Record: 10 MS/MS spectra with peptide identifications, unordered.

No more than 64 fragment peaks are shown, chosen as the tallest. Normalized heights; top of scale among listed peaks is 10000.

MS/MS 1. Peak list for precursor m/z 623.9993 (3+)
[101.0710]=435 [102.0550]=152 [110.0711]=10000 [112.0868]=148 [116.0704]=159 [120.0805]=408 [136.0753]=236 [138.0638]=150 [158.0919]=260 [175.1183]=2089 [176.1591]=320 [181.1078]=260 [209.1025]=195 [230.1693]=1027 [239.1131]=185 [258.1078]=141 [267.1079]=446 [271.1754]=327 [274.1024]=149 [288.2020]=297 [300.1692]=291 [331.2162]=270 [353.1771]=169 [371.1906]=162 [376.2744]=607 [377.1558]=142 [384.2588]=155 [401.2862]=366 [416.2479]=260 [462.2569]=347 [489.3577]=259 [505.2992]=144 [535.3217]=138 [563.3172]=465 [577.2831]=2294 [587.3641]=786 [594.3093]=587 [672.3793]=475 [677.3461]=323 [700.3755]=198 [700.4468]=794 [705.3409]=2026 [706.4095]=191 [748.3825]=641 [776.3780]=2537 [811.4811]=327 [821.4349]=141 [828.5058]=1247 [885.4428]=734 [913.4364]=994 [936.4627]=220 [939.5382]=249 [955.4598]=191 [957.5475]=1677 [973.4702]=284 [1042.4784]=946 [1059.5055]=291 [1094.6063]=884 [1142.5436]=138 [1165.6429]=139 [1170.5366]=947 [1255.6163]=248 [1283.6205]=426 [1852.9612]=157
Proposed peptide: [+229.1629]-TMDQAHEQLWLLR (confidence 0.99)
Error: -0.5 ppm; From protein: Tektin (NEMVEDRAFT_v1g229523, A7S6M2)
Peaks accounted for: 110.0711 is H immonium; 776.3780 is b5; 577.2831 is b3; 175.1183 is y1; 705.3409 is b4; 957.5475 is y7; 828.5058 is y6; 230.1693 is whole tag; 913.4364 is b6; 1170.5366 is b8; 1042.4784 is b7; 1094.6063 is y8; 700.4468 is y5; 587.3641 is y4; 885.4428 is a6; 748.3825 is a5; 267.1079 is internal HE; 101.0710 is Q immonium; 1283.6205 is b9; 401.2862 is y3; 462.2569 is b2; 271.1754 is y2-NH3; 811.4811 is y6-NH3; 677.3461 is a4; 288.2020 is y2; 300.1692 is internal LW; 331.2162 is b1; 158.0919 is y1-NH3; 181.1078 is internal AH-CO; 939.5382 is y7-H2O; 209.1025 is internal AH; 239.1131 is internal HE-CO; 371.1906 is internal EQL; 384.2588 is y3-NH3; 102.0550 is E immonium; 112.0868 is R-NH3 immonium; 258.1078 is internal EQ; 1165.6429 is y9; 1142.5436 is a8

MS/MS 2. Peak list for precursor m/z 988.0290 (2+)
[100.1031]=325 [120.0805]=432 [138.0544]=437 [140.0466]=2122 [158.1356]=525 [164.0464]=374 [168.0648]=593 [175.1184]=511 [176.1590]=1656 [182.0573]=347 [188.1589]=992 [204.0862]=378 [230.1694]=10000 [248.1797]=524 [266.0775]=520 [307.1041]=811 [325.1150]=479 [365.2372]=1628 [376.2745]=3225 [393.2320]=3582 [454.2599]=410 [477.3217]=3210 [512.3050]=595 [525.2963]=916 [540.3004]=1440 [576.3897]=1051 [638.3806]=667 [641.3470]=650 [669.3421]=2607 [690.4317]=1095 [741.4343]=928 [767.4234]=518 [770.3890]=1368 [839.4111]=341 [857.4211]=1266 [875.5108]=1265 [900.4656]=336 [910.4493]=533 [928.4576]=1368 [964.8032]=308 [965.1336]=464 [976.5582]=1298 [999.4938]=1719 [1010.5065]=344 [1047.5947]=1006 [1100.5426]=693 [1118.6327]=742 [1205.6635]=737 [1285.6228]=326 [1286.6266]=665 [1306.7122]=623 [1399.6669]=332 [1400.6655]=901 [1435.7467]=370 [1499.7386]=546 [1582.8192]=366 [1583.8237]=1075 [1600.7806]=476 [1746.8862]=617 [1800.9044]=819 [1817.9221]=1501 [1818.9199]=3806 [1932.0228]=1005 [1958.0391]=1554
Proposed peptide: [+229.1629]-YFETSAATGQNVTK[+229.1629] (confidence 0.99)
Error: -1.5 ppm
Peaks accounted for: 230.1694 is whole tag; 393.2320 is b1; 376.2745 is y1; 477.3217 is y2; 669.3421 is b3; 999.4938 is b7; 365.2372 is a1; 540.3004 is b2; 770.3890 is b4; 928.4576 is b6; 976.5582 is y7; 857.4211 is b5; 875.5108 is y6; 690.4317 is y4; 576.3897 is y3; 1047.5947 is y8; 1118.6327 is y9; 1205.6635 is y10; 1100.5426 is b8; 641.3470 is a3; 1306.7122 is y11; 512.3050 is a2; 910.4493 is b6-H2O; 120.0805 is F immonium; 1435.7467 is y12; 1582.8192 is y13; 839.4111 is b5-H2O; 900.4656 is a6; 1399.6669 is b11; 1285.6228 is b10

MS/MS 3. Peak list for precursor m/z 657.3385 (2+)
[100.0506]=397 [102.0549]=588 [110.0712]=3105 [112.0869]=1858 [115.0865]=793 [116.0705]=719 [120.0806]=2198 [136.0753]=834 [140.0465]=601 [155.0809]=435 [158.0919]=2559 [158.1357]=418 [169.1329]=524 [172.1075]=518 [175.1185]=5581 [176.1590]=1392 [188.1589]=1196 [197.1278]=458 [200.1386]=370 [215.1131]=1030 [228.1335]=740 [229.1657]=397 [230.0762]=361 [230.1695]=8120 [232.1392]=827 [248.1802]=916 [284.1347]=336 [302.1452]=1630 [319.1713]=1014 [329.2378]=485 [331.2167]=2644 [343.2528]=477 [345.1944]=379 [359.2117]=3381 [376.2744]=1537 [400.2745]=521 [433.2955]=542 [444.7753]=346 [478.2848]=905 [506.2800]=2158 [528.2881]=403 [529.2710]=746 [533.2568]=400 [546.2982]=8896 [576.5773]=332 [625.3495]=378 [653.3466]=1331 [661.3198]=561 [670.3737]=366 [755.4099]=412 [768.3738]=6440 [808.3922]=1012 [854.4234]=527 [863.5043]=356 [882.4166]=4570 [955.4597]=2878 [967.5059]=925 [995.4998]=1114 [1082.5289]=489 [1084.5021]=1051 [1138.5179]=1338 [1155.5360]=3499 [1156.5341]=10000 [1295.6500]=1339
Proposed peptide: [+229.1629]-EFFDNLSGR (confidence 0.99)
Error: +0.8 ppm; From protein: Uncharacterized protein (NEMVEDRAFT_v1g243450, A7S7W7)
Peaks accounted for: 546.2982 is y5; 230.1695 is whole tag; 768.3738 is b4; 175.1185 is y1; 882.4166 is b5; 359.2117 is b1; 955.4597 is y8; 331.2167 is a1; 158.0919 is y1-NH3; 120.0806 is F immonium; 506.2800 is b2; 112.0869 is R-NH3 immonium; 302.1452 is y3-NH3; 653.3466 is b3; 995.4998 is b6; 215.1131 is y2-NH3; 319.1713 is y3; 808.3922 is y7; 967.5059 is a6; 478.2848 is a2; 232.1392 is y2; 529.2710 is y5-NH3; 228.1335 is internal NL; 102.0549 is E immonium; 661.3198 is y6; 854.4234 is a5; 1082.5289 is b7; 528.2881 is y5-H2O; 625.3495 is a3; 200.1386 is internal NL-CO; 230.0762 is internal DN

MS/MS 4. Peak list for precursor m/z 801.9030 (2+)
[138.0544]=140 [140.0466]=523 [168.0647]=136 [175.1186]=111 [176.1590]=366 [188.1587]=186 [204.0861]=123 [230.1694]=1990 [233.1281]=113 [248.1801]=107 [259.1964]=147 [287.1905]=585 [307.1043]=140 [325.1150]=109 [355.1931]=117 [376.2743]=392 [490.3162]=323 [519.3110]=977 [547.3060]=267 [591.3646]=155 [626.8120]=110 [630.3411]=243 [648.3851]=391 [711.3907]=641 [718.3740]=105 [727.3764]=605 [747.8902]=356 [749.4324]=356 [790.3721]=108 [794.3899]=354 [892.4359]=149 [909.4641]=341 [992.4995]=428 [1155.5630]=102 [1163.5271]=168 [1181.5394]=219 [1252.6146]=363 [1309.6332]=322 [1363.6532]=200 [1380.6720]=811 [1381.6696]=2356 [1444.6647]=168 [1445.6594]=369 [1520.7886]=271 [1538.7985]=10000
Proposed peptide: [+229.1629]-GPYM[+15.9949]C[+57.0215]TGTNK[+229.1629] (confidence 0.99)
Error: -2.1 ppm; From protein: Ig-like domain-containing protein (NEMVEDRAFT_v1g2183, A7T5G7)
Peaks accounted for: 230.1694 is whole tag; 519.3110 is a3; 287.1905 is b1; 992.4995 is y7-CH4SO; 376.2743 is y1; 648.3851 is y4; 1252.6146 is y9-CH4SO; 749.4324 is y5; 909.4641 is y6; 490.3162 is y2; 547.3060 is b3; 630.3411 is b4-CH4SO; 1163.5271 is b9-CH4SO; 591.3646 is y3; 892.4359 is y6-NH3; 259.1964 is a1; 790.3721 is b5-CH4SO; 1155.5630 is y8-CH4SO

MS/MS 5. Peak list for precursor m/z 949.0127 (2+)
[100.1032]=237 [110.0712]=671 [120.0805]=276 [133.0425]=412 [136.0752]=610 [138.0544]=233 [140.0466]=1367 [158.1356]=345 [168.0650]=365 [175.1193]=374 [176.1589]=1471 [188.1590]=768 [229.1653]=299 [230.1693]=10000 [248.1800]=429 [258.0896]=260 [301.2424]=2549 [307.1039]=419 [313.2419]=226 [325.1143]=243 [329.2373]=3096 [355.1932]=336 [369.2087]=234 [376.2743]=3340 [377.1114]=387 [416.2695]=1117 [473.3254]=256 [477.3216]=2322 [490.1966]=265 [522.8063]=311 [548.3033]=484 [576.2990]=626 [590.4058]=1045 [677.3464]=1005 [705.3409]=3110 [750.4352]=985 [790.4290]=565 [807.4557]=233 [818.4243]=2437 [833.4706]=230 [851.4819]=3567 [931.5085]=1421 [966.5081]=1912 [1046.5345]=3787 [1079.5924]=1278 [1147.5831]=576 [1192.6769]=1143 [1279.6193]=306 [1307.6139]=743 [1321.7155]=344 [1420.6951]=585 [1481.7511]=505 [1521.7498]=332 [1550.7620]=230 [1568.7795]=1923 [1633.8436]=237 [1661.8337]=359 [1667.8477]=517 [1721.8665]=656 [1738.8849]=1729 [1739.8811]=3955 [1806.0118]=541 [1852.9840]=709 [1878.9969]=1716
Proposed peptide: [+229.1629]-VSC[+57.0215]ELLDTC[+57.0215]LTK[+229.1629] (confidence 0.99)
Error: +0.3 ppm; From protein: PPM-type phosphatase domain-containing protein (NEMVEDRAFT_v1g213347, A7SJS2)
Peaks accounted for: 230.1693 is whole tag; 1046.5345 is b7; 851.4819 is y5; 376.2743 is y1; 705.3409 is b4; 329.2373 is b1; 301.2424 is a1; 818.4243 is b5; 477.3216 is y2; 1568.7795 is y11; 966.5081 is y6; 931.5085 is b6; 1079.5924 is y7; 1192.6769 is y8; 416.2695 is b2; 590.4058 is y3; 677.3464 is a4; 750.4352 is y4; 1307.6139 is b9; 576.2990 is b3; 1420.6951 is b10; 1147.5831 is b8; 790.4290 is a5; 1481.7511 is y10; 548.3033 is a3; 133.0425 is C(cam) immonium; 377.1114 is internal SC[+57.0215]E; 1321.7155 is y9; 1521.7498 is b11; 1279.6193 is a9; 490.1966 is internal SC[+57.0215]EL; 833.4706 is y5-H2O; 1550.7620 is y11-H2O

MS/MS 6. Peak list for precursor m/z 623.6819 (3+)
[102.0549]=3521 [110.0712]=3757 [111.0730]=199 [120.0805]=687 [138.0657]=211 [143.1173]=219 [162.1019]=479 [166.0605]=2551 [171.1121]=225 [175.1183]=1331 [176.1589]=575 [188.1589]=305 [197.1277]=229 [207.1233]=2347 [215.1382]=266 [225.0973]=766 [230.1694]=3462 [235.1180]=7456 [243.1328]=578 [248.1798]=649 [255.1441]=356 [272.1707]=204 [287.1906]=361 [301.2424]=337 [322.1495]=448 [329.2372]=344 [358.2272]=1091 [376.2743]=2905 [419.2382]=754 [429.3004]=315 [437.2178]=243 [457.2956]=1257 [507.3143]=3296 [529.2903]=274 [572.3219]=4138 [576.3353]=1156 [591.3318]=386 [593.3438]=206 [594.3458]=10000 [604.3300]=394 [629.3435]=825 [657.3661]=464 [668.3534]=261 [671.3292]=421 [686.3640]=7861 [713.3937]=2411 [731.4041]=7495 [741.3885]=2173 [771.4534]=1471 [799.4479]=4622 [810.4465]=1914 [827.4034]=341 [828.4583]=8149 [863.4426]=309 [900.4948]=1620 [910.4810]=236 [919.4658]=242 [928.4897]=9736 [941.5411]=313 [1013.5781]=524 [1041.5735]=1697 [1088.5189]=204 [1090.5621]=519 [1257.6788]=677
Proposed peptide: [+229.1629]-GAVDGGLEIPHSMK[+229.1629] (confidence 0.99)
Error: +0.4 ppm
Peaks accounted for: 594.3458 is y3; 928.4897 is b8; 828.4583 is y5; 686.3640 is b6; 731.4041 is y4; 235.1180 is internal PH; 799.4479 is b7; 572.3219 is b4; 110.0712 is H immonium; 102.0549 is E immonium; 230.1694 is whole tag; 507.3143 is y2; 376.2743 is y1; 713.3937 is y4-H2O; 207.1233 is internal PH-CO; 810.4465 is y5-H2O; 1041.5735 is b9; 900.4948 is a8; 771.4534 is a7; 457.2956 is b3; 576.3353 is y3-H2O; 358.2272 is b2; 629.3435 is b5; 225.0973 is internal HS; 1257.6788 is b11-H2O; 243.1328 is internal LE; 1013.5781 is a9; 322.1495 is internal PHS; 287.1906 is b1; 429.3004 is a3; 941.5411 is y6; 215.1382 is internal LE-CO; 668.3534 is b6-H2O; 910.4810 is b8-H2O; 171.1121 is internal AV; 143.1173 is internal AV-CO; 111.0730 is H immonium 13C

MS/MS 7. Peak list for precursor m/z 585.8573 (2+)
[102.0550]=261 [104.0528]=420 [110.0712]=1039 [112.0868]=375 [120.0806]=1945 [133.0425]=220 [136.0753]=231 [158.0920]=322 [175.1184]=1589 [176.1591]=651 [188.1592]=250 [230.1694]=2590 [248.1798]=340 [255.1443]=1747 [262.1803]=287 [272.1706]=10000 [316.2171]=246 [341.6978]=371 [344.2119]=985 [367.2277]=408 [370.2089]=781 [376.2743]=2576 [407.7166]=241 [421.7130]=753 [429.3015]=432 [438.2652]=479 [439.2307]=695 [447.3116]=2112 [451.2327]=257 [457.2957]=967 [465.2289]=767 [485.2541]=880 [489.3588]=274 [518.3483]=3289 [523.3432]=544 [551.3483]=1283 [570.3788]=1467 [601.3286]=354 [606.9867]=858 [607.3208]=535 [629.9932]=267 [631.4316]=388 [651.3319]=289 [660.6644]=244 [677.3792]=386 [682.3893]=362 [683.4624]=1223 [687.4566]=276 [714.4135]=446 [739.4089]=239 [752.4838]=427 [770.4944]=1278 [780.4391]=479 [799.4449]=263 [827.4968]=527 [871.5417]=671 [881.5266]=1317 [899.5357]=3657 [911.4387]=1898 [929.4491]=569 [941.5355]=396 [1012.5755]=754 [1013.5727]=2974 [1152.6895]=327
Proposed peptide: [+229.1629]-NILLSEPR (confidence 0.99)
Error: +2.5 ppm; From protein: Uncharacterized protein (NEMVEDRAFT_v1g178884, A7RJZ7)
Peaks accounted for: 272.1706 is y2; 899.5357 is b6; 230.1694 is whole tag; 255.1443 is y2-NH3; 175.1184 is y1; 570.3788 is b3; 881.5266 is b6-H2O; 770.4944 is b5; 683.4624 is b4; 344.2119 is b1; 457.2957 is b2; 871.5417 is a6; 827.4968 is y7; 714.4135 is y6; 429.3015 is a2; 752.4838 is b5-H2O; 112.0868 is R-NH3 immonium; 601.3286 is y5; 158.0920 is y1-NH3; 102.0550 is E immonium; 316.2171 is a1

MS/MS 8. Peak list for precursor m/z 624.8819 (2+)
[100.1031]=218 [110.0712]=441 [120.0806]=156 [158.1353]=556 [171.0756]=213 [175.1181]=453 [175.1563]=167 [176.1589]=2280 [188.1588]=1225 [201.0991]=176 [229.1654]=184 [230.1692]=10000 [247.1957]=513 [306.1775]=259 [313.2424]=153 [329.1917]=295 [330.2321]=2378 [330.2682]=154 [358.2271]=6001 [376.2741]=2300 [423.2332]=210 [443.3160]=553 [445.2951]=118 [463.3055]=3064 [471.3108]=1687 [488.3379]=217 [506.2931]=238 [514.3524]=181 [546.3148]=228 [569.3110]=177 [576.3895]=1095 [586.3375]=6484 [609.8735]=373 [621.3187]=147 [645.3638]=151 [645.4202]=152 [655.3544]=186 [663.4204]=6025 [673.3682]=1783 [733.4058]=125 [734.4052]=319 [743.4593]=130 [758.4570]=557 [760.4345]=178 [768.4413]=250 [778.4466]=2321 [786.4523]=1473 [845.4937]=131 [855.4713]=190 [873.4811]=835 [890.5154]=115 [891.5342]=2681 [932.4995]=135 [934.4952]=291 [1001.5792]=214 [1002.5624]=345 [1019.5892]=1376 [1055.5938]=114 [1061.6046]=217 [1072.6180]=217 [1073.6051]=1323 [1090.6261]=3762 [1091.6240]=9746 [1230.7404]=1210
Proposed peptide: [+229.1629]-QLDSLSK[+229.1629] (confidence 0.99)
Error: +0.1 ppm; From protein: Enoyl-CoA hydratase (NEMVEDRAFT_v1g195800, A7T5A3)
Peaks accounted for: 230.1692 is whole tag; 586.3375 is b3; 663.4204 is y4; 358.2271 is b1; 463.3055 is y2; 891.5342 is y6; 330.2321 is a1; 778.4466 is y5; 376.2741 is y1; 673.3682 is b4; 471.3108 is b2; 786.4523 is b5; 576.3895 is y3; 873.4811 is b6; 758.4570 is a5; 443.3160 is a2; 768.4413 is b5-H2O; 855.4713 is b6-H2O; 655.3544 is b4-H2O; 760.4345 is y5-H2O; 569.3110 is b3-NH3; 845.4937 is a6; 445.2951 is y2-H2O

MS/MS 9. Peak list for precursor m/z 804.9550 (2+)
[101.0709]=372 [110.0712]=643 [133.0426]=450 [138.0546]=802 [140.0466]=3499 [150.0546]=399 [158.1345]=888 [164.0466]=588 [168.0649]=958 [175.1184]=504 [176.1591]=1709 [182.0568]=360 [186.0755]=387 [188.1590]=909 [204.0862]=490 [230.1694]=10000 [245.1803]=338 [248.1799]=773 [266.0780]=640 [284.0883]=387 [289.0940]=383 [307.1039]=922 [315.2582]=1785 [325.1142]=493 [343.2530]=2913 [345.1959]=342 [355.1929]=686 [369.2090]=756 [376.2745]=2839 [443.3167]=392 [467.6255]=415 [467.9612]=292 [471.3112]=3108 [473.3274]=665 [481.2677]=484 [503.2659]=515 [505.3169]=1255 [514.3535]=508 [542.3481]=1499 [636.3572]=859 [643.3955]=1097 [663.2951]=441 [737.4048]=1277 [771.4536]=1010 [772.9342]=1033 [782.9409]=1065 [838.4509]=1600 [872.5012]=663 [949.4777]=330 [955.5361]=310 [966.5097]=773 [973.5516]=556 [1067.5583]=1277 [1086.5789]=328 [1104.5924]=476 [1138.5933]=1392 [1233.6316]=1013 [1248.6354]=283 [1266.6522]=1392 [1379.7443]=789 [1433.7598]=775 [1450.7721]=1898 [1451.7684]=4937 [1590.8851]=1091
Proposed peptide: [+229.1629]-LQATQTTMEK[+229.1629] (confidence 0.99)
Error: -0.2 ppm; From protein: Uncharacterized protein (NEMVEDRAFT_v1g239437, A7RMS3)
Peaks accounted for: 230.1694 is whole tag; 471.3112 is b2; 343.2530 is b1; 376.2745 is y1; 315.2582 is a1; 838.4509 is y5; 542.3481 is b3; 1138.5933 is y8; 1266.6522 is y9; 737.4048 is y4; 1067.5583 is y7; 505.3169 is y2; 643.3955 is b4; 1233.6316 is b9; 771.4536 is b5; 636.3572 is y3; 966.5097 is y6; 872.5012 is b6; 973.5516 is b7; 514.3535 is a3; 1104.5924 is b8; 443.3167 is a2; 101.0709 is Q immonium; 949.4777 is y6-NH3; 1086.5789 is b8-H2O; 955.5361 is b7-H2O; 1248.6354 is y9-H2O

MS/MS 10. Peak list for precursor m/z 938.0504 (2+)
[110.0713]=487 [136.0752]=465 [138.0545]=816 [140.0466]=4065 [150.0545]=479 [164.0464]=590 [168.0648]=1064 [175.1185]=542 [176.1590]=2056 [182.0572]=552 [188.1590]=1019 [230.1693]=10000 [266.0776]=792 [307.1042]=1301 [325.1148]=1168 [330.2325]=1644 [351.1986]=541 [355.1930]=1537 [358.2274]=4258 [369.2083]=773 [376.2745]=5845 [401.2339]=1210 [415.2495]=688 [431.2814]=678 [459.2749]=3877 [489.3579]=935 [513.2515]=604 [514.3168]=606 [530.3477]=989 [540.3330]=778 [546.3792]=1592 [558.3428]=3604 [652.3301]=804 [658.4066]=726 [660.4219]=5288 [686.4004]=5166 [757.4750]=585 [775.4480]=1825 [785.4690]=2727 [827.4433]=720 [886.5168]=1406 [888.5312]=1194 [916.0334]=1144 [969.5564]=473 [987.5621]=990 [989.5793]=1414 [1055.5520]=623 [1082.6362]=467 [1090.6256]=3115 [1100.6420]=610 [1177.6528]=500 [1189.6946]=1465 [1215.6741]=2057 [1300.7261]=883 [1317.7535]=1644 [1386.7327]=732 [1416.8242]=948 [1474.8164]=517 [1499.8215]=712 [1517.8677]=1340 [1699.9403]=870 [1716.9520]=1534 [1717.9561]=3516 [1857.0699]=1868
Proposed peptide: [+229.1629]-QTVQVTTLDNGLK[+229.1629] (confidence 0.99)
Error: -0.9 ppm; From protein: Uncharacterized protein (NEMVEDRAFT_v1g243534, A7S8C3)
Peaks accounted for: 230.1693 is whole tag; 376.2745 is y1; 660.4219 is y4; 686.4004 is b4; 358.2274 is b1; 459.2749 is b2; 558.3428 is b3; 1090.6256 is y8; 785.4690 is b5; 1215.6741 is b9; 775.4480 is y5; 330.2325 is a1; 1317.7535 is y10; 546.3792 is y3; 1189.6946 is y9; 989.5793 is y7; 886.5168 is b6; 1517.8677 is y12; 888.5312 is y6; 987.5621 is b7; 530.3477 is a3; 1416.8242 is y11; 489.3579 is y2; 1300.7261 is y10-NH3; 540.3330 is b3-H2O; 1386.7327 is b11; 658.4066 is a4; 1499.8215 is b12; 431.2814 is a2; 1100.6420 is b8; 757.4750 is a5; 969.5564 is b7-H2O; 1082.6362 is b8-H2O

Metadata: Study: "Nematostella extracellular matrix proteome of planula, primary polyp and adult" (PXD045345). The sample was sourced from Nematostella vectensis. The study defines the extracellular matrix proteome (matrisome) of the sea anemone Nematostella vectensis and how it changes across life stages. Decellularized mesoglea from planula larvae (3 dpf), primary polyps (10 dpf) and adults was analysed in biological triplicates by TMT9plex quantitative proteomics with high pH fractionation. Digestion enzyme: trypsin. Acquisition was done on Q Exactive.